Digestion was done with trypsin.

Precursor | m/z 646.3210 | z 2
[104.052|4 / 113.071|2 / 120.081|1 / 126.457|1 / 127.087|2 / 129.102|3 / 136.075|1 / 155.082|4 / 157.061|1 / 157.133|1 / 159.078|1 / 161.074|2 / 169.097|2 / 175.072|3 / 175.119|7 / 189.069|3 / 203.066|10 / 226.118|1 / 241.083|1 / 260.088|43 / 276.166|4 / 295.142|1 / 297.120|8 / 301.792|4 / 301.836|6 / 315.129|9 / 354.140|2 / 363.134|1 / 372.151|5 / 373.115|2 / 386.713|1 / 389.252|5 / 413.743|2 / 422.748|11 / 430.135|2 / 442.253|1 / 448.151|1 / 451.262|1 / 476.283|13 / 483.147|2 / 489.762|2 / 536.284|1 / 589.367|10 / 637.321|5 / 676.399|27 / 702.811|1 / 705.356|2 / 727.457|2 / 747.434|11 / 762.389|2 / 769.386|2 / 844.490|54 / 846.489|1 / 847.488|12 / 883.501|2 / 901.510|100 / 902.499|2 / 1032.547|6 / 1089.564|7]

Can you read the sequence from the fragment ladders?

Precursor m/z = 646.3210, charge = 2+, neutral mass = 1290.627 Da.

From a start of water plus a proton (19.018), the y ions read from the C-terminal end:
y1 175.119: +156.101 = R
y2 276.166: +101.047 = T
y3 389.252: +113.086 = L/I
y4 476.283: +87.031 = S
y5 589.367: +113.084 = L/I
y6 676.399: +87.032 = S
y7 747.434: +71.035 = A
y8 844.490: +97.056 = P
y9 901.510: +57.020 = G
y10 1032.547: +131.037 = M
y11 1089.564: +57.017 = G
Gap from the last y ion to MH+: 202.07 = a gap, perhaps A + M, or D + S

Start at 1.007 (a proton) and follow the b series from the N-terminus:
b2 203.066: +202.059 = a gap, perhaps A + M, or D + S
b3 260.088: +57.022 = G
b5 448.151: +188.063 = a gap, perhaps G + M, or S + T

Partial sequence: [gap 202.059]GMGPASLSLTR. L = Leu or Ile.

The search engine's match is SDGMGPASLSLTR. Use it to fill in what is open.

SD weighs 202.059, for the gap of 202.059.
Total: 1290.624 Da calculated, 1290.627 Da from the precursor.

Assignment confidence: 99%
Ion assignments: 104.052 = M immonium, 127.087 = internal GP-CO, 155.082 = internal GP, 159.078 = internal AS, 161.074 = internal GM-CO, 169.097 = internal PA, 175.072 = a2, 175.119 = y1, 189.069 = internal GM, 203.066 = b2, 226.118 = internal GPA, 260.088 = b3, 276.166 = y2, 373.115 = b4-H2O, 389.252 = y3, 413.743 = y8-H2O^2, 422.748 = y8^2, 430.135 = b5-H2O, 442.253 = y9-H2O^2, 448.151 = b5, 451.262 = y9^2, 476.283 = y4, 536.284 = y11-H2O^2, 589.367 = y5, 637.321 = p-H2O^2, 676.399 = y6, 747.434 = y7, 844.490 = y8, 883.501 = y9-H2O, 901.510 = y9, 1032.547 = y10, 1089.564 = y11